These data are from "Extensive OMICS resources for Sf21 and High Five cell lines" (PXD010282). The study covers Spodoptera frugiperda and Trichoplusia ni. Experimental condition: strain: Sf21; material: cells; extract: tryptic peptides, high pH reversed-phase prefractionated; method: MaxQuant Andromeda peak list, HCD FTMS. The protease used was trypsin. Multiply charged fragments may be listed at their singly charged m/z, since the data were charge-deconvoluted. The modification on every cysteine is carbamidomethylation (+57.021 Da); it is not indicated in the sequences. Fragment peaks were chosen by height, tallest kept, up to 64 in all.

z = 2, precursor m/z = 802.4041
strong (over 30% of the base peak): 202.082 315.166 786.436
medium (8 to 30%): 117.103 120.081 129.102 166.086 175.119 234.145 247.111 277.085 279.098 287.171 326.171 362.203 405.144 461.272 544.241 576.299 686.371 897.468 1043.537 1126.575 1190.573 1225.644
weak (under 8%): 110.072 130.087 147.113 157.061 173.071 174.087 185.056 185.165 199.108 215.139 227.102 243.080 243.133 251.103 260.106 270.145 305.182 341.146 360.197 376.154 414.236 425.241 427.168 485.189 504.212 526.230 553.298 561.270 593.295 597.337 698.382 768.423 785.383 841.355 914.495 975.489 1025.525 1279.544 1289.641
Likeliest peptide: SNIVM(ox)EQPLDVGASK
Confidence: 0.99
PTMs: oxidation on M5; Molecular formula: C67H114N18O25S; Calculated monoisotopic mass: 1602.7923 Da; Precursor error: +0.8 ppm; Intensity explained: 75%; Bond coverage: 12 of 14; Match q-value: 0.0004
Matched peaks: {"y1": 147.113, "y2": 234.145, "y3": 305.182, "y4": 362.203, "y5": 461.272, "y6": 576.299, "y8": 786.436, "y9": 914.495, "y10": 1043.537, "y11": 1190.573, "y12": 1289.641, "b2": 202.082, "b3": 315.166, "b4": 414.236, "b5": 561.270, "y1-H2O": 129.102, "y1-NH3": 130.087, "y8-H2O": 768.423, "y9-NH3": 897.468, "y10-H2O": 1025.525, "y11-CH4SO": 1126.575, "y12-CH4SO": 1225.644, "b2-NH3": 185.056, "b5-NH3": 544.241, "a2": 174.087, "a3": 287.171, "int VM(ox)": 247.111, "int M(ox)E": 277.085, "int PLD": 326.171, "int IVM(ox)": 360.197, "int VM(ox)E": 376.154, "int M(ox)EQ": 405.144, "int PLDV": 425.241, "int VM(ox)EQ": 504.212, "int PLDVGA": 553.298}